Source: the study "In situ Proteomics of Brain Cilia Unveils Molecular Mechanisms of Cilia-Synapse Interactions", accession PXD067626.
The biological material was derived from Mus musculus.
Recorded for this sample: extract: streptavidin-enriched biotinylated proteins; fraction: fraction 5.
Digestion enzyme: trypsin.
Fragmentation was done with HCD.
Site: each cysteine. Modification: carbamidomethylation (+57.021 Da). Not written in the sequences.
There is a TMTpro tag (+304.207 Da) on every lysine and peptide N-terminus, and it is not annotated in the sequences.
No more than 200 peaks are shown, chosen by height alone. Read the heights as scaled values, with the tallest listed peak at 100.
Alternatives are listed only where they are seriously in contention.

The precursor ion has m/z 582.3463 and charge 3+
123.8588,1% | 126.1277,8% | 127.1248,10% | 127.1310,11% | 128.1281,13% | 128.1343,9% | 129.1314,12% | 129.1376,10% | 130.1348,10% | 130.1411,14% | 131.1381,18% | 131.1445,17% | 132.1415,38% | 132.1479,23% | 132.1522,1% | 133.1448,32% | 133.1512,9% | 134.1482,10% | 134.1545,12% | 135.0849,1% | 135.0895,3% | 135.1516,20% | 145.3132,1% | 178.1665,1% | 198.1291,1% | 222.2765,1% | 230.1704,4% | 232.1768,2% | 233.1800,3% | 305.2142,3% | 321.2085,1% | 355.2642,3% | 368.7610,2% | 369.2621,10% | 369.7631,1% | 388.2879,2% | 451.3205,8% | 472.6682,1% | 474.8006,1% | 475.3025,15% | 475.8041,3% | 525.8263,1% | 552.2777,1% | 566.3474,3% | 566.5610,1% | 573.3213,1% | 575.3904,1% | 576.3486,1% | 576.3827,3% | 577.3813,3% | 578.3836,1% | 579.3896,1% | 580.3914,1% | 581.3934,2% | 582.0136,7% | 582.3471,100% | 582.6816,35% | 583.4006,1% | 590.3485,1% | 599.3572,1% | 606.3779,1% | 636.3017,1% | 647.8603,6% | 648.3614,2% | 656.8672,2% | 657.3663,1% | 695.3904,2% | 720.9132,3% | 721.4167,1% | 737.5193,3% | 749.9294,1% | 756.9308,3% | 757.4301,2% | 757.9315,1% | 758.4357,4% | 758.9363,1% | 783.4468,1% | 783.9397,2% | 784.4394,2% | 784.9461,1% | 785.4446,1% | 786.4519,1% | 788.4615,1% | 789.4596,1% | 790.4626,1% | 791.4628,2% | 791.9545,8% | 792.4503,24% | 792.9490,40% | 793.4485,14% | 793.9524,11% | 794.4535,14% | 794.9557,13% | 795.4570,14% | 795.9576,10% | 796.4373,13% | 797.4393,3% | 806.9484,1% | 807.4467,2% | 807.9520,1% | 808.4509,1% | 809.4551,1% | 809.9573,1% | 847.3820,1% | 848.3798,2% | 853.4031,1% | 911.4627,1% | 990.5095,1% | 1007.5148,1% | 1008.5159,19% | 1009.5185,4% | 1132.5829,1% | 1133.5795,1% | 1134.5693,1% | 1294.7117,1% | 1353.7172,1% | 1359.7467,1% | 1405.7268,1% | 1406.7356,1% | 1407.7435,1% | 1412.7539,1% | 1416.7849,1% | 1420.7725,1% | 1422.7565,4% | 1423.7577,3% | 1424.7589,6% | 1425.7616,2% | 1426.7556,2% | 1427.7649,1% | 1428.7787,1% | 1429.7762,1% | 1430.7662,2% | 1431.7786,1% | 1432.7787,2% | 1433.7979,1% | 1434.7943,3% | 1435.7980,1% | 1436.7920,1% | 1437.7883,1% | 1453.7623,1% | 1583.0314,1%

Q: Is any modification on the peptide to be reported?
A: Negative.

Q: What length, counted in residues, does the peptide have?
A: Its length is 7 residues.

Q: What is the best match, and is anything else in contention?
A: KPDTEDK [0.99]

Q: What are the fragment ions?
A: [(451.3205, "y1"), (566.3474, "y2"), (695.3904, "y3"), (796.4373, "y4"), (911.4627, "y5"), (1008.5159, "y6"), (737.5193, "b1"), (369.2621, "b1++"), (475.3025, "b3++"), (525.8263, "b4++"), (590.3485, "b5++"), (1294.7117, "b6"), (647.8603, "b6++"), (990.5095, "y6-H2O"), (576.3486, "prec-H2O+++"), (582.3471, "prec+++"), (305.2142, "tag ion"), (126.1277, "reporter ion"), (127.1248, "reporter ion"), (127.1310, "reporter ion"), (128.1281, "reporter ion"), (128.1343, "reporter ion"), (129.1314, "reporter ion"), (129.1376, "reporter ion"), (130.1348, "reporter ion"), (130.1411, "reporter ion"), (131.1381, "reporter ion"), (131.1445, "reporter ion"), (132.1415, "reporter ion"), (132.1479, "reporter ion"), (132.1522, "reporter ion"), (133.1448, "reporter ion"), (133.1512, "reporter ion"), (134.1482, "reporter ion"), (134.1545, "reporter ion"), (135.1516, "reporter ion"), (369.7631, "b1++ iso1"), (475.8041, "b3++ iso1"), (582.6816, "prec+++ iso1"), (648.3614, "b6++ iso1"), (797.4393, "y4 iso1"), (1009.5185, "y6 iso1")]